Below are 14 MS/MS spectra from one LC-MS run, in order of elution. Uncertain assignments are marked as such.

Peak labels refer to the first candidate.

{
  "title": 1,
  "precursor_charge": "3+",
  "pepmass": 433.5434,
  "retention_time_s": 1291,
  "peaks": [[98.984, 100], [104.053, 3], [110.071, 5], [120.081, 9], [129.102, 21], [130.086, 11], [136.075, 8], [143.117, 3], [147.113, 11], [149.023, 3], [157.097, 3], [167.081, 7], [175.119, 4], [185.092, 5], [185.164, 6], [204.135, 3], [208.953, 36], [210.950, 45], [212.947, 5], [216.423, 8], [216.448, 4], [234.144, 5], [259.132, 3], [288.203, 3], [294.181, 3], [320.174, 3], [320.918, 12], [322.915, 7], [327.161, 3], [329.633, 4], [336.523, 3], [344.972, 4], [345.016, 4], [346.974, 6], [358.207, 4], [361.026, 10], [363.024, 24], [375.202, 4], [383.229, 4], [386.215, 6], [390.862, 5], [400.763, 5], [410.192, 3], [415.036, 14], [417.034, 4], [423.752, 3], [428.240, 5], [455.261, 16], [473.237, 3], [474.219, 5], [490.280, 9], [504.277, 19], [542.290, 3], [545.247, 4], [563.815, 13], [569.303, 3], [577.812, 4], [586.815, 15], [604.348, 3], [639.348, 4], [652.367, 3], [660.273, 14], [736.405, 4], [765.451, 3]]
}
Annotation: y1 +K at 147.113; y3 +PN at 358.207; y4 +P at 455.261; y5 +S at 542.290; y6 +P at 639.348; y6^2 at 320.174; b4 at 474.219; b5 +A at 545.247; b6 +D at 660.273; y1-H2O at 129.102; y1-NH3 at 130.086; imm M at 104.053
Possible identities:
1. MRDAADPSPPNK	0.90
Protein's organism: Mus musculus
Order not shown by the fragments: M1-A4, P10-N11

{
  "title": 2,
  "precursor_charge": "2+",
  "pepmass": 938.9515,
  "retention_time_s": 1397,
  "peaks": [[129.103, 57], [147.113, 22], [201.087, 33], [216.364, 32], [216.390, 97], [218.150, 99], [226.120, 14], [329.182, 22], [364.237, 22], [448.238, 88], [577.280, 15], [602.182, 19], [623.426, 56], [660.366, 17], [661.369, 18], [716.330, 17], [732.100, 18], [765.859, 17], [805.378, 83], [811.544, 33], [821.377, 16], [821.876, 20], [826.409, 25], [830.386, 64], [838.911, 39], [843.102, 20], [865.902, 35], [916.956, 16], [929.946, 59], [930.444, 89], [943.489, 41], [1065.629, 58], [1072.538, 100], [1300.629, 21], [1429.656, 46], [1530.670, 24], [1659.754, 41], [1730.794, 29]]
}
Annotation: y1 +K at 147.113; y2 +A at 218.150; y4 +TE at 448.238; y5 +E at 577.280; y7 +PM at 805.378; y14^2 at 838.911; b2 +AE at 201.087; b8 at 943.489; b9 +E at 1072.538; b11 +PM at 1300.629; b12 +E at 1429.656; b13^2 +T at 765.859; b14 +E at 1659.754; b14^2 at 830.386; b15 +A at 1730.794; b15^2 at 865.902; y1-H2O at 129.103; y3-H2O at 329.182; y12-H2O^2 at 716.330; b14-H2O^2 at 821.377; b14-NH3^2 at 821.876; parent-H2O^2 at 929.946; parent-NH3^2 at 930.444
Possible identities:
1. AEVKERTEEPMETEAK	0.99
Protein's organism: Mus musculus
Order not shown by the fragments: A1-E2, V3-E8, P10-M11

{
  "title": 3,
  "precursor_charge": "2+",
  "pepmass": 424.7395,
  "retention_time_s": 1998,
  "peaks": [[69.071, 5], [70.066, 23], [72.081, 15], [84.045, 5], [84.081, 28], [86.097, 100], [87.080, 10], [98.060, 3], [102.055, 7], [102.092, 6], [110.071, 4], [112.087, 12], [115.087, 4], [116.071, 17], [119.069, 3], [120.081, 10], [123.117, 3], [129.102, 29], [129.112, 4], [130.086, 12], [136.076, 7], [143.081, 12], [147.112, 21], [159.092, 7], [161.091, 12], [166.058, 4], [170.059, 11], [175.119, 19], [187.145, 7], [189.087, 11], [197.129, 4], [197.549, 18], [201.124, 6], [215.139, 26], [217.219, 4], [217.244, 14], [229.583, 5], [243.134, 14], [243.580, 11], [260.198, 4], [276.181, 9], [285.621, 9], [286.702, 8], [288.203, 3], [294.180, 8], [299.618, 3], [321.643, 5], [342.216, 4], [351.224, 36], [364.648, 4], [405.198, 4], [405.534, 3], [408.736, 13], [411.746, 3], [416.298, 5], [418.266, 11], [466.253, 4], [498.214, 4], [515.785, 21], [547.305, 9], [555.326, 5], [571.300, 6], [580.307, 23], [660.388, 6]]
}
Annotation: y1 +K at 147.112; y2 +L at 260.198; y4 +SA at 418.266; y5 +E at 547.305; y6 +I at 660.388; b2 +ST at 189.087; y1-H2O at 129.102; y1-NH3 at 130.086; y4-NH3^2 at 201.124; a2 at 161.091; imm E-H2O at 84.045; imm K-NH3 at 84.081; imm L/I at 86.097; imm E at 102.055
Possible identities:
1. STIESALK	0.80

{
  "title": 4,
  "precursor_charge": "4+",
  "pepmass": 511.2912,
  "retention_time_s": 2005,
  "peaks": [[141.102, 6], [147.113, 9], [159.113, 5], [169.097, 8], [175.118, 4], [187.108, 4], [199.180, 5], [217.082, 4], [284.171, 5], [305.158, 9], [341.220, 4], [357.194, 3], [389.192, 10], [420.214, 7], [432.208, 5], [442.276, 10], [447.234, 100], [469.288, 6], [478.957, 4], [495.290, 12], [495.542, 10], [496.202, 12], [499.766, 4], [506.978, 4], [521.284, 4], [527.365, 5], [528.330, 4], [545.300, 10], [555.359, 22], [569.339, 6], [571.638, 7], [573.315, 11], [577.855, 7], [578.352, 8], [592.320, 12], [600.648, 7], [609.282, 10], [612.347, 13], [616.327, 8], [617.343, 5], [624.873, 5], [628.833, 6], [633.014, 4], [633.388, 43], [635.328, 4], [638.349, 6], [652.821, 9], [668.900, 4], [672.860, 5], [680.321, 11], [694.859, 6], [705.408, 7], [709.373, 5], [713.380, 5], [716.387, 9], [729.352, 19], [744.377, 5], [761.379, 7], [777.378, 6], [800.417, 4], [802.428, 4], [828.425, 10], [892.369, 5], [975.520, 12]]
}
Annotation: y1 +K at 147.113; y4 +SM(ox)D at 496.202; y5 +L at 609.282; y6 +A at 680.321; y7 +P at 777.378; y7^2 at 389.192; y12^2 at 694.859; b4 at 442.276; b5 +I at 555.359; b10^2 at 569.339; b11^2 +K at 633.388; y4-CH4SO at 432.208; y6-CH4SO at 616.327; y7-CH4SO at 713.380; y7-CH4SO^2 at 357.194; b11-NH3^2 at 624.873; a5 at 527.365; parent-CH4SO^4 at 495.290; int PRTEK at 612.347; parent-CH4SO^4 isotope at 495.542
Possible identities:
1. RIATIVPRTEKPALSM(ox)DK	0.99
Protein's organism: Mus musculus
Order not shown by the fragments: R1-T4, P7-E10, S15-D17
Another precursor seems to contribute: REELSNVLAAM(ox)RK (3+, m/z 511.61): y4 at 521.284; y5 at 592.320; y6 at 705.408; b6 at 729.352

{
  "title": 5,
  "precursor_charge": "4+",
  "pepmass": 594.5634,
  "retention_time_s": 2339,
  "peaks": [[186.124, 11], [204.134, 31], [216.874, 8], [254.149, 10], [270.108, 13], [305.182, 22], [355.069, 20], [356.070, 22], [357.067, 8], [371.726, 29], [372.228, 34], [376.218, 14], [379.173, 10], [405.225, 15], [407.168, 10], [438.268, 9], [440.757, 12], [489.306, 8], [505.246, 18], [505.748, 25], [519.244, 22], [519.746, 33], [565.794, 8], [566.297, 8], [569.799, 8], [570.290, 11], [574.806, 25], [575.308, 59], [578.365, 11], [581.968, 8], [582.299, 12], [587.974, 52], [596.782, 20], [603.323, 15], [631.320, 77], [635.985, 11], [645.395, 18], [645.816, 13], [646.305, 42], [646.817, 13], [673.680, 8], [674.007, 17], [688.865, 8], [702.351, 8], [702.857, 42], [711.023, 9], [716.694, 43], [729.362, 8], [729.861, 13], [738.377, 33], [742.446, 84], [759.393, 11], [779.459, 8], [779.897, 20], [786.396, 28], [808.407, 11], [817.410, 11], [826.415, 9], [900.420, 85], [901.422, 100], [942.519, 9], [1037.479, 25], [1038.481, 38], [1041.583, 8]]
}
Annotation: no assignments
Possible identities: none found
Several fragments fit a peptide of similar m/z: RTFPEPGDHPGVLATGK (3+, m/z 593.64): y2 at 204.134; y3 at 305.182; y4 at 376.218; b3 at 405.225; y5 at 489.306; b5 at 631.320; y7 at 645.395; y8 at 742.446; b8 at 900.420; b9 at 1037.479

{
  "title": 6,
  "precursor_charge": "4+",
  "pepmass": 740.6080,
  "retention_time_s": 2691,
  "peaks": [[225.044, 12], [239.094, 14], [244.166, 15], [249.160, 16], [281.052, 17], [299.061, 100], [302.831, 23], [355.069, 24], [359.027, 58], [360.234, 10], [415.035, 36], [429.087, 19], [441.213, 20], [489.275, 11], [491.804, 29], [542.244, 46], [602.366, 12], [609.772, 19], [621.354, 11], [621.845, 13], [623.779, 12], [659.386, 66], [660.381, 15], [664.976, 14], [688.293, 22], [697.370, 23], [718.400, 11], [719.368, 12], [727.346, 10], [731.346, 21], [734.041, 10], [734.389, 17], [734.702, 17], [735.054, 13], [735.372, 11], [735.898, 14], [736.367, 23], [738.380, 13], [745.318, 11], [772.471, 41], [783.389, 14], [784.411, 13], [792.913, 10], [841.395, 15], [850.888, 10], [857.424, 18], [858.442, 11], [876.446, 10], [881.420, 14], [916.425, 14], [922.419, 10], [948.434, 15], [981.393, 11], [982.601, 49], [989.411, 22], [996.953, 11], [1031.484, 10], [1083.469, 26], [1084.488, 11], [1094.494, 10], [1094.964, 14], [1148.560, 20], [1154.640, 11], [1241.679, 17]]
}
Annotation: y3 +GKR at 360.234; y4 +E at 489.275; y5 +L at 602.366; y6 +G at 659.386; y7 +L at 772.471; y9 +PL at 982.601; y9^2 at 491.804; y11 +GD at 1154.640; y12 +S at 1241.679; y12^2 at 621.354; y14^2 +TQ at 735.898; y15^2 +N at 792.913; b9 at 881.420; b9^2 at 441.213; b11 +SD at 1083.469; b11^2 at 542.244; b12^2 +Y at 623.779; b13^2 +E at 688.293; b14^2 +N at 745.318; b19^2 at 989.411; b21^2 +PL at 1094.494; y15-NH3^2 at 784.411; y19-NH3^2 at 1031.484
Possible identities:
1. LSRHGSGADSDYENTQSGDPLLGLEGKR	0.90
Protein's organism: Mus musculus
Order not shown by the fragments: L1-D9, S10-D11, T15-Q16, G18-D19, P20-L21, G26-R28

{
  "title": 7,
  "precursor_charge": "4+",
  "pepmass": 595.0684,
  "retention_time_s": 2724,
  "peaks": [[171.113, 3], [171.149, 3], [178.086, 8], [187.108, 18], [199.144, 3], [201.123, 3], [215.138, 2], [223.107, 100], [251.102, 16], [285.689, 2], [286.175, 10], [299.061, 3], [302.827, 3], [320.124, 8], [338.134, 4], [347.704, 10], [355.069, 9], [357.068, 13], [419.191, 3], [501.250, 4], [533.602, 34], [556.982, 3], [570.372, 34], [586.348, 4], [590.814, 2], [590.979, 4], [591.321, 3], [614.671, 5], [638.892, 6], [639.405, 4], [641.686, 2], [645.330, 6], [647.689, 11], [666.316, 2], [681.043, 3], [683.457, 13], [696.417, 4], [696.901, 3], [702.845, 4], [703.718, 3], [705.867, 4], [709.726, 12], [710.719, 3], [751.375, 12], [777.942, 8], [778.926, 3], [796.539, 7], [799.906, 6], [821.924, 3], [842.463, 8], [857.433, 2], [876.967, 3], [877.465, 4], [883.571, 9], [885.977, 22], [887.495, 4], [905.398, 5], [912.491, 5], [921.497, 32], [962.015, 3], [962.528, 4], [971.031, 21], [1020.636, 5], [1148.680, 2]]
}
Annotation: y5 at 570.372; y5^2 at 285.689; y6 +L at 683.457; y7 +I at 796.539; y8 +S at 883.571; y9 +H at 1020.636; y10 +Q at 1148.680; y11^2 +K at 638.892; y12^2 +D at 696.417; y13^2 +Y at 777.942; y14^2 +E at 842.463; y15^2 +S at 885.977; y16^2 +A at 921.497; y16^3 at 614.671; y17^2 +V at 971.031; y17^3 at 647.689; y19^3 +SV at 709.726; b2 +SY at 251.102; b3 +S at 338.134; y15-H2O^2 at 876.967; y15-NH3^2 at 877.465; y16-H2O^2 at 912.491; y17-H2O^2 at 962.015; y17-NH3^2 at 962.528; b3-H2O at 320.124; b4-H2O at 419.191; a2 at 223.107; parent-NH3^4 at 590.814; int VA at 171.113; int VV-CO at 171.149; int SV at 187.108; int VV at 199.144; int SI at 201.123; int SVV at 286.175
Possible identities:
1. SYSVVASEYDKQHSILPARVK	0.99
Protein's organism: Mus musculus
Order not shown by the fragments: S1-Y2, P17-K21

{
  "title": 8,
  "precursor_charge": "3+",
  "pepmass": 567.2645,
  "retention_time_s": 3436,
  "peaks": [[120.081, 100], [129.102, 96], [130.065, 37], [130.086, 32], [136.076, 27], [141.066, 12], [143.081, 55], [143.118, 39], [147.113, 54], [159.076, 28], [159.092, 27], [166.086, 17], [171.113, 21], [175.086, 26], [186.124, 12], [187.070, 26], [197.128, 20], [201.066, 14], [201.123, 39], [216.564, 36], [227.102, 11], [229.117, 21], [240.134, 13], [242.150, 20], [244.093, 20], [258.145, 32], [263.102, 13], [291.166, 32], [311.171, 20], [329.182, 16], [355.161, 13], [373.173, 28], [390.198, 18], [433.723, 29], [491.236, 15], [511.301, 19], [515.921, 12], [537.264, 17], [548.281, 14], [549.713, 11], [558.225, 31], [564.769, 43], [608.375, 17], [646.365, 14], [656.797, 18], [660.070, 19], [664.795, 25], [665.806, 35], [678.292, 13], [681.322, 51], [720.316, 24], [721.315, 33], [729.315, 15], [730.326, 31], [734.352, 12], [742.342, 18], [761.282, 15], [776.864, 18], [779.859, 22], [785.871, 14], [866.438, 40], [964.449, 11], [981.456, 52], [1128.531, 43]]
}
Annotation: no assignments
Possible identities: not identified

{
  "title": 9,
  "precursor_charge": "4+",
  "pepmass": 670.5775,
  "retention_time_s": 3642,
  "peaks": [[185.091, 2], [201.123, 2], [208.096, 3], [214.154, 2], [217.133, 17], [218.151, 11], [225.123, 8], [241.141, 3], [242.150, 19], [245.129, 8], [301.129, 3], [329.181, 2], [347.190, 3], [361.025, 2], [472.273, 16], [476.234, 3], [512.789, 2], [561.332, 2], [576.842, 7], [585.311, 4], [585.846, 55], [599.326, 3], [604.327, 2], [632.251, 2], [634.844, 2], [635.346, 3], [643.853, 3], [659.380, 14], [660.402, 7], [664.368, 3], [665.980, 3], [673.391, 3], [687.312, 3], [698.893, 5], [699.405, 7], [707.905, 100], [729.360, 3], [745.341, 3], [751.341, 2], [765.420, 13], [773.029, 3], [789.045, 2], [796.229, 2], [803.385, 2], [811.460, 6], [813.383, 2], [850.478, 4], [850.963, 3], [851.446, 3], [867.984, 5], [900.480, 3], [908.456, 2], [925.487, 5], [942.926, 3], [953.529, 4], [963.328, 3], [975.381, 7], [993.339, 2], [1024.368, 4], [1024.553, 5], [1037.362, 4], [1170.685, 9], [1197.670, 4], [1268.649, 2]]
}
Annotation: no assignments
Possible identities: unknown

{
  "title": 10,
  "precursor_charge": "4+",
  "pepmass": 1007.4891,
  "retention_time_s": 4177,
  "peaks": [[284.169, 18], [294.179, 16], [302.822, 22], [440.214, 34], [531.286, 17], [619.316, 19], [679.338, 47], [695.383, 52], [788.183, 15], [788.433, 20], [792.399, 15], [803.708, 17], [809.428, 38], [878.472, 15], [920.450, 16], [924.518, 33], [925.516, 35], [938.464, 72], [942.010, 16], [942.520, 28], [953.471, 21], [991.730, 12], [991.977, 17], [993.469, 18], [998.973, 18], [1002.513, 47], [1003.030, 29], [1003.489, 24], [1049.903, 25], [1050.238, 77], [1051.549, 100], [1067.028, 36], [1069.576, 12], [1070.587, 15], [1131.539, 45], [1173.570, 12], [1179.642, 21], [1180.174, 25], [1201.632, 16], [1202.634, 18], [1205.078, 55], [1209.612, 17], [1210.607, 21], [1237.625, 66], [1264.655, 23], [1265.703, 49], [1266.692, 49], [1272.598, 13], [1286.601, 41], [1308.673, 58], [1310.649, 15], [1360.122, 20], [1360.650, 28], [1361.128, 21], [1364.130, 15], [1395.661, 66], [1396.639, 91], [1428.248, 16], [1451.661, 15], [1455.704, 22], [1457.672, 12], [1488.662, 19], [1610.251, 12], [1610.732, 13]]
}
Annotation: y2 +HK at 284.169; y6 at 695.383; y7 +N at 809.428; y8 +E at 938.464; y9 +L at 1051.549; y10 +W at 1237.625; y10^2 at 619.316; y11 +A at 1308.673; b20^2 at 1002.513; b21^2 +E at 1067.028; b22^2 +E at 1131.539; b23^2 +M(ox) at 1205.078; b23^3 at 803.708; b24^2 +Y at 1286.601; b25^2 +F at 1360.122; b26^2 +A at 1395.661; y7-NH3 at 792.399; y8-H2O at 920.450
Possible identities:
1. SSGPPTTIPRSRSGVSSSYVEEM(ox)YFAWLENPQSVHK	0.90
Protein's organism: Mus musculus
Order not shown by the fragments: S1-V20, P31-V34, H35-K36

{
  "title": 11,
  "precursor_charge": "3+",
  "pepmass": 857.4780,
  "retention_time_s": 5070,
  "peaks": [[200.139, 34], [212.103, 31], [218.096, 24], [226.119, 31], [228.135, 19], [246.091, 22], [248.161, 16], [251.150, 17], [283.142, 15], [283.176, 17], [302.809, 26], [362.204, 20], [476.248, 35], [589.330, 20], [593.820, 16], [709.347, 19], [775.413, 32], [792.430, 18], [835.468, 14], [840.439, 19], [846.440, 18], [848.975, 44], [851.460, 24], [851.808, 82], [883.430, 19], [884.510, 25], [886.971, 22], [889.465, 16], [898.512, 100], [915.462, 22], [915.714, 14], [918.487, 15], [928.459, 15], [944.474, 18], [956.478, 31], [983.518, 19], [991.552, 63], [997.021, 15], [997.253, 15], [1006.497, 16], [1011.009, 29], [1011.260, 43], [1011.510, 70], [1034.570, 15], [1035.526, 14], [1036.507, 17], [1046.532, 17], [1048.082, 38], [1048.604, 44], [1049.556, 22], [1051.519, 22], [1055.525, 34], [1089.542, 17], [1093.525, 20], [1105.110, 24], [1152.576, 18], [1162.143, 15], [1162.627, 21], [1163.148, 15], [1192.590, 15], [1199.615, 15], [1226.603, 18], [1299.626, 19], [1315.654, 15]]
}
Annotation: y2 +TK at 248.161; y3 +N at 362.204; y4 +N at 476.248; y5 +L at 589.330; y6 +W at 775.413; b10^2 at 593.820; b14^2 at 792.430; b15^2 +L at 848.975; b16^2 +V at 898.512; b17^2 +W at 991.552; b18^2 +L at 1048.082; b19^2 +N at 1105.110; b20^2 +N at 1162.143; parent-H2O^3 at 851.460; parent-NH3^3 at 851.808
Possible identities:
1. RGLLSRYNPEGLLNLVWLNNTK	0.90
Protein's organism: Mus musculus
Order not shown by the fragments: R1-E10, G11-N14, T21-K22

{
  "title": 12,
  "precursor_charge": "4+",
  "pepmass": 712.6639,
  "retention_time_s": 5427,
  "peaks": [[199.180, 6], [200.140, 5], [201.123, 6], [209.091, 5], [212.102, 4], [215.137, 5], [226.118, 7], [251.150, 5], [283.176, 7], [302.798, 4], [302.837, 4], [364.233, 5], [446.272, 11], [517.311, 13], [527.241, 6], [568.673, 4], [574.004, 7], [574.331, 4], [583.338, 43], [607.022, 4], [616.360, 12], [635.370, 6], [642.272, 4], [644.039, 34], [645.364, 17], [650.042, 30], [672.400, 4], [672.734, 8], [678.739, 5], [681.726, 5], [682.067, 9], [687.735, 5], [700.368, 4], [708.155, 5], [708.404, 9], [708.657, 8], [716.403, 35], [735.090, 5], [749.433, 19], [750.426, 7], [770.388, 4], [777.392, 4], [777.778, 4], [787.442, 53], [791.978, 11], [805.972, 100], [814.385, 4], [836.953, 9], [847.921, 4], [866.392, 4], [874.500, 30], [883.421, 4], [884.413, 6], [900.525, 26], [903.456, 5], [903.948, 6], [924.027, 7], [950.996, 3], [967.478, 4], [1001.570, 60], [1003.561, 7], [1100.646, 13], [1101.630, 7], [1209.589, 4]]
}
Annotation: y4 at 446.272; y5 +A at 517.311; y6 +Q at 645.364; y7 +A at 716.403; y8 +A at 787.442; y9 +I at 900.525; y10 +T at 1001.570; y11 +V at 1100.646; b2 +TL at 215.137; b13^2 at 749.433; b14^2 +L at 805.972; b15^2 +H at 874.500; b15^3 at 583.338; b16^2 +V at 924.027; b16^3 at 616.360; b17^3 +T at 650.042; b18^3 +I at 687.735; b20^3 +AA at 735.090; b21^3 +Q at 777.778; parent-H2O^4 at 708.155; parent-NH3^4 at 708.404; int SL at 201.123; int LH at 251.150; int LLH at 364.233; parent-NH3^4 isotope at 708.657
Possible identities:
1. TLVRSLMNRAELLLHVTIAAQAGLTR	0.90
Protein's organism: Mus musculus
Order not shown by the fragments: T1-L2, V3-L13, G23-R26

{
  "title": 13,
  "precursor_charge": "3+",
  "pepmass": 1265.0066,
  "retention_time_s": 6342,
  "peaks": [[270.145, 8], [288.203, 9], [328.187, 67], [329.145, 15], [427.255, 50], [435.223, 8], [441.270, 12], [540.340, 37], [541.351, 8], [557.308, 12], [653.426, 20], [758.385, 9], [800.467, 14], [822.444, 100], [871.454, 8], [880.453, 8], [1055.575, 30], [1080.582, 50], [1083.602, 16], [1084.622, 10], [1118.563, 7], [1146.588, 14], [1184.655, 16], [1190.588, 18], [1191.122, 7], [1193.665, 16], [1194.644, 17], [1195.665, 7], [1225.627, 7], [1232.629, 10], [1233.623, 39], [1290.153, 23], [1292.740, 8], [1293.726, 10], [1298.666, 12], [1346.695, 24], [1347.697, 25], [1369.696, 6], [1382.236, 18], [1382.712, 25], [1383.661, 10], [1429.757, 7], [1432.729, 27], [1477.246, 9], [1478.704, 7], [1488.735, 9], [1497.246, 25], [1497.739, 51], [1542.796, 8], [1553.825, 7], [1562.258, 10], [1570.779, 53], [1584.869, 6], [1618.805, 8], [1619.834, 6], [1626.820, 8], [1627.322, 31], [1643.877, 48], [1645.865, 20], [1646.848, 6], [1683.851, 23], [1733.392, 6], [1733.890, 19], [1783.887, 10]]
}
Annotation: y13 at 1643.877; y13^2 at 822.444; y19^2 at 1146.588; y21^2 +SS at 1233.623; y22^2 +L at 1290.153; y23^2 +L at 1346.695; y24^2 +A at 1382.236; y25^2 +T at 1432.729; y26^2 +E at 1497.246; y27^2 +F at 1570.779; y28^2 +L at 1627.322; y29^2 +L at 1683.851; y30^2 +V at 1733.392; b3 +DLV at 328.187; b4 +V at 427.255; b5 +L at 540.340; b6 +L at 653.426; y14-NH3^2 at 871.454; y26-NH3^2 at 1488.735; y27-NH3^2 at 1562.258; y28-NH3^2 at 1618.805; b10-H2O at 1083.602; b24-NH3^2 at 1298.666; b27-NH3^2 at 1477.246; y26^2 isotope at 1497.739; y30^2 isotope at 1733.890
Possible identities:
1. DLVVLLFETALLSSGFSLEDPQTHSNRIYRMIK	0.90
Protein's organism: Mus musculus
Order not shown by the fragments: D1-V3, G15-D20, P21-K33

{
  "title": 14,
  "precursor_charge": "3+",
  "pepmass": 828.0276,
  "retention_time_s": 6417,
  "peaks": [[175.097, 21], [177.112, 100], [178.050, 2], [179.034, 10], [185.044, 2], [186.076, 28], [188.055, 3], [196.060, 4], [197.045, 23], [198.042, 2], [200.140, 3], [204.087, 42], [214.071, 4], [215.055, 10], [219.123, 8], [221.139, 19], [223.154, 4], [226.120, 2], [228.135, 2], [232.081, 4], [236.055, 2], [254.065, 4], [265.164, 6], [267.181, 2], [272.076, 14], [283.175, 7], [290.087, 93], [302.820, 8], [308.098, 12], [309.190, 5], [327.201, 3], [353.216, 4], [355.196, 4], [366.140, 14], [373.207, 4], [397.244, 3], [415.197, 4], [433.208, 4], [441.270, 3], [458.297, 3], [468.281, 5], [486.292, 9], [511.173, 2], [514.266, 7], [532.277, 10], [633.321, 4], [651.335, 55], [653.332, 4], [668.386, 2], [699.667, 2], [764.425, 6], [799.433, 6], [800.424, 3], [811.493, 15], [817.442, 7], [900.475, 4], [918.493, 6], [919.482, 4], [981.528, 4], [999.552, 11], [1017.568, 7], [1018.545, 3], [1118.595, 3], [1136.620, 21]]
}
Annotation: no assignments
Possible identities: no confident match

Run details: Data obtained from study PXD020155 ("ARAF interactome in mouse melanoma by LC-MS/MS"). The biological source of the sample is Mus musculus. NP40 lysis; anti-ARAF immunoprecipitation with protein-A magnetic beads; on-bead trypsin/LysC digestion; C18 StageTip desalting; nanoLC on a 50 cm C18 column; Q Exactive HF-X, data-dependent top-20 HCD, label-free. Sample conditions: strain: NRAS-mutated mouse melanoma cells; material: cultured melanoma cells; medium: HAM F-12 with 10% fetal bovine serum; extract: anti-ARAF immunoprecipitation, on-bead tryptic digest. The digest was prepared with trypsin. Instrument: Q Exactive HF-X, HCD.